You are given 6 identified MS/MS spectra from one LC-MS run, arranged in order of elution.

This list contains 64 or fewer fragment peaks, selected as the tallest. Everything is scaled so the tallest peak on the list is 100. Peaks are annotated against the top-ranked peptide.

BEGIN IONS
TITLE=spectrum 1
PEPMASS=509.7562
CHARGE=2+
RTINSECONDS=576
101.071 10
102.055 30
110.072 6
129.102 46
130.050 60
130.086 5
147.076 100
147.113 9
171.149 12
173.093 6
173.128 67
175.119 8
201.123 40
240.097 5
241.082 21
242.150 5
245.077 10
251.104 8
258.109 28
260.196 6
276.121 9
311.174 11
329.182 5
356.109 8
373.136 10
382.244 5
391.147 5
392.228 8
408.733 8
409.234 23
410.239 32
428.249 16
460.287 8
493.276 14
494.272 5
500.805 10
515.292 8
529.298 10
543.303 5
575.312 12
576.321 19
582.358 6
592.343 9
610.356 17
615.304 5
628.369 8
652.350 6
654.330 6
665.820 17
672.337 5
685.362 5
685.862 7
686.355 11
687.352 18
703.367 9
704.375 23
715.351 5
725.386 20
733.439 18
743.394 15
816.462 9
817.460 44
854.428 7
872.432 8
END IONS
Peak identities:
147.08 y1+ +Q
276.12 y2+ +E
391.15 y3+ +D
329.18 b3+ +EAK
428.25 b4+ +V
529.30 b5+ +T
628.37 b6+ +V
743.39 b7+ +D
872.43 b8+ +E
130.05 y1-NH3+
258.11 y2-H2O+
373.14 y3-H2O+
311.17 b3-H2O+
410.24 b4-H2O+
610.36 b6-H2O+
725.39 b7-H2O+
854.43 b8-H2O+
102.06 a1+
173.09 a2+
173.13 internal VT-CO
201.12 internal VT
245.08 internal DE
101.07 imm. Q
Sequences that fit:
#1 EAKVTVDEQ - 99%

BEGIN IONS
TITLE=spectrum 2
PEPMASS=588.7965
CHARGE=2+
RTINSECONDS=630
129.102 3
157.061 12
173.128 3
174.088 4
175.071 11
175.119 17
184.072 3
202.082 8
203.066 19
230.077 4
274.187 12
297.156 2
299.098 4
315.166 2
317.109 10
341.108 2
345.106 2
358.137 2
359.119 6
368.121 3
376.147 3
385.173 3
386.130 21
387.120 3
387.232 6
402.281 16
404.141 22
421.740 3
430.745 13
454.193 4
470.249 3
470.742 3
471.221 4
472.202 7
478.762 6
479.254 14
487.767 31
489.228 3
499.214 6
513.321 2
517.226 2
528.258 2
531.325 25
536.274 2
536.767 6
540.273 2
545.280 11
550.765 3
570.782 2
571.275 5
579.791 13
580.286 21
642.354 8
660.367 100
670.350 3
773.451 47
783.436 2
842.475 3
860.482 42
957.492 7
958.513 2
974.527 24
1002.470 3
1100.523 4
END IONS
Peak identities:
175.12 y1+ +R
274.19 y2+ +V
402.28 y3+ +K
531.33 y4+ +E
660.37 y5+ +E
773.45 y6+ +I
387.23 y6++
860.48 y7+ +S
430.75 y7++
974.53 y8+ +N
487.77 y8++
545.28 y9++ +D
203.07 b2+ +SD
317.11 b3+ +N
404.14 b4+ +S
517.23 b5+ +I
1002.47 b9+
642.35 y5-H2O+
842.48 y7-H2O+
421.74 y7-H2O++
957.49 y8-NH3+
478.76 y8-H2O++
479.25 y8-NH3++
536.27 y9-H2O++
536.77 y9-NH3++
299.10 b3-H2O+
386.13 b4-H2O+
499.21 b5-H2O+
175.07 a2+
376.15 a4+
489.23 a5+
579.79 precursor-H2O++
580.29 precursor-NH3++
174.09 internal NS-CO
184.07 internal NS-H2O
202.08 internal NS
230.08 internal DN
297.16 internal NSI-H2O
315.17 internal NSI
Sequences that fit:
#1 SDNSIEEKVR - 99%

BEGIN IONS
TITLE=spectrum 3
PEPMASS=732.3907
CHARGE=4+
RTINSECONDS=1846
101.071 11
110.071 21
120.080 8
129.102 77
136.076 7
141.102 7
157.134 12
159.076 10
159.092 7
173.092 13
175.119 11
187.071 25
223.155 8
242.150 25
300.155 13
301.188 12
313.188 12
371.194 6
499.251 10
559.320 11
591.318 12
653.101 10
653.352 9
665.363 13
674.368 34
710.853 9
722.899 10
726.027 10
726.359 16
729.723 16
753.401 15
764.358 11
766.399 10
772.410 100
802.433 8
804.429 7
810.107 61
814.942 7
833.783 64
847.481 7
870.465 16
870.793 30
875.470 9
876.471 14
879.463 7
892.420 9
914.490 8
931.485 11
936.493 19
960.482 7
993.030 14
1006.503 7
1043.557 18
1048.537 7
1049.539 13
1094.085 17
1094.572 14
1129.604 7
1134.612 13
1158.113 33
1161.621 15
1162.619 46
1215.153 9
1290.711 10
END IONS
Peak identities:
175.12 y1+ +R
559.32 y5+
931.49 y8+ +EKD
591.32 y10++ +HI
814.94 y13++ +YRK
879.46 y14++ +E
936.49 y15++ +N
993.03 y16++ +L
1043.56 y17++ +T
1094.09 y18++ +T
729.72 y18+++
1129.60 y19++ +A
753.40 y19+++
1158.11 y20++ +G
772.41 y20+++
810.11 y21+++ +I
833.78 y22+++ +A
876.47 y23+++ +Q
187.07 b2+ +GE
300.16 b3+ +L
499.25 b5+ +QA
870.47 y14-H2O++
159.08 a2+
173.09 internal AT
242.15 internal LQ
313.19 internal LQA
371.19 internal ELQ
101.07 imm. Q
110.07 imm. H
136.08 imm. Y
Sequences that fit:
#1 GELQAIGATTLNEYRKHIEKDAALER - 99%

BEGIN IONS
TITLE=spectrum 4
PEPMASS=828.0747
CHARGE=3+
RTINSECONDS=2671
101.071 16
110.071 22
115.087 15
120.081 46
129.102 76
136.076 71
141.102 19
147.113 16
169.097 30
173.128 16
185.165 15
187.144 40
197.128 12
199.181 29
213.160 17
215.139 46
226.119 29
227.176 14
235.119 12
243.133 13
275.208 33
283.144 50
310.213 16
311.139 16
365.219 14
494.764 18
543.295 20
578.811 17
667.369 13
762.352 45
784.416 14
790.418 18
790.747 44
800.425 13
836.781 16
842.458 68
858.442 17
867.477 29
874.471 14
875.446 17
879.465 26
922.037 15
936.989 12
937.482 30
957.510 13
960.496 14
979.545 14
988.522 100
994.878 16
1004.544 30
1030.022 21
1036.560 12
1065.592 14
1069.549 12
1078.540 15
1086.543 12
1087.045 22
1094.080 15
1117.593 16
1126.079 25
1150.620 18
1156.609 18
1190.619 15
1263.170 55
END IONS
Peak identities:
667.37 y6+
867.48 y8+ +SI
1004.54 y9+ +H
784.42 y13++
936.99 y16++ +SAF
1086.54 y19++ +NGQ
311.14 b2+ +YF
283.14 a2+
101.07 imm. Q
110.07 imm. H
120.08 imm. F
136.08 imm. Y
1087.05 y19++ iso1
Sequences that fit:
#1 YFNGQSAFYTWLHSIAVNHAR - 90%

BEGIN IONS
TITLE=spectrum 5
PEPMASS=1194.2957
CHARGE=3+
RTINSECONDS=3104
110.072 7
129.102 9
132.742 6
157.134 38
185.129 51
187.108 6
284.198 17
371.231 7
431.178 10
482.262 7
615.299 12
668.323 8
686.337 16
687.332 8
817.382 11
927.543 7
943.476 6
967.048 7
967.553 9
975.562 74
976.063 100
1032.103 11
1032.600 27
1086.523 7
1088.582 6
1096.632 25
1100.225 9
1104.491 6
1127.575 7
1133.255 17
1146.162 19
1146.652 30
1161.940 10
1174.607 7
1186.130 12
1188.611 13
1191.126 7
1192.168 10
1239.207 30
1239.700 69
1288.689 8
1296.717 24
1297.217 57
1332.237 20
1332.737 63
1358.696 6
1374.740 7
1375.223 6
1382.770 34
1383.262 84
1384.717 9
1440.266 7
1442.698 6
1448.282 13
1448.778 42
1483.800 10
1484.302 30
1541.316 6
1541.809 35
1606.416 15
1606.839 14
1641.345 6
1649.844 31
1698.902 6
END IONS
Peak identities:
975.56 y17++
1032.10 y18++ +L
1096.63 y19++ +E
1146.16 y20++ +V
1239.21 y21++ +W
1296.72 y22++ +D
1332.24 y23++ +A
1382.77 y24++ +T
1448.28 y25++ +M
1483.80 y26++ +A
1541.32 y27++ +D
1698.90 y30++ +VSE
185.13 b2+ +AI
284.20 b3+ +V
371.23 b4+ +S
615.30 b6+ +ED
686.34 b7+ +A
817.38 b8+ +M
1104.49 b11+ +TAD
129.10 y1-H2O+
967.05 y17-NH3++
482.26 b5-H2O+
668.32 b7-H2O+
157.13 a2+
1188.61 precursor-NH3+++
431.18 internal VSED
967.55 y17-NH3++ iso1
976.06 y17++ iso1
1239.70 y21++ iso1
1297.22 y22++ iso1
1383.26 y24++ iso1
1448.78 y25++ iso1
1484.30 y26++ iso1
Sequences that fit:
#1 AIVSEDAMTADWVELPPALLRETSNRILNEVK - 90%

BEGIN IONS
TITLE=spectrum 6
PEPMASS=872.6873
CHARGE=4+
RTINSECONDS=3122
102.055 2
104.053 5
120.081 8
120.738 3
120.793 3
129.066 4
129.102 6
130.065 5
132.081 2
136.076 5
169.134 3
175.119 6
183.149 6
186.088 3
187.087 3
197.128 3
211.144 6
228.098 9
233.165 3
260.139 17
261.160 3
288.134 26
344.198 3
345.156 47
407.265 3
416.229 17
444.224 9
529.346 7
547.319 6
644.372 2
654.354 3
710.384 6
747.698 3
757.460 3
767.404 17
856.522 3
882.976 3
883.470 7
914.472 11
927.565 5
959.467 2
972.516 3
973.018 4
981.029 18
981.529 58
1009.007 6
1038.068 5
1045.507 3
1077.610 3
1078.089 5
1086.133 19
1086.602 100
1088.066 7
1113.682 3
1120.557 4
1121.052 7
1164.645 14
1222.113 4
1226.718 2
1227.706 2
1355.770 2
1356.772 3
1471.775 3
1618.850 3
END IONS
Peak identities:
175.12 y1+ +R
547.32 y5+
710.38 y6+ +Y
767.40 y7+ +G
914.47 y8+ +F
1045.51 y9+ +M
186.09 b2+ +GQ
959.47 b18++
1009.01 b19++ +V
1222.11 b23++
102.06 imm. E
104.05 imm. M
120.08 imm. F
136.08 imm. Y
Sequences that fit:
#1 GQISNMENKANACILKAMVPLSEMFGYSTAIR - 90%

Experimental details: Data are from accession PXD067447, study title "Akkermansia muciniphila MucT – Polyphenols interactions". Organism: Akkermansia muciniphila ATCC BAA-835. The sample: strain: MucT (ATCC BAA-835); material: cells; medium: basal medium; treatment: vehicle control; time: 21 h. Cleaved with trypsin. Instrument: Orbitrap Exploris 480; fragmentation: HCD.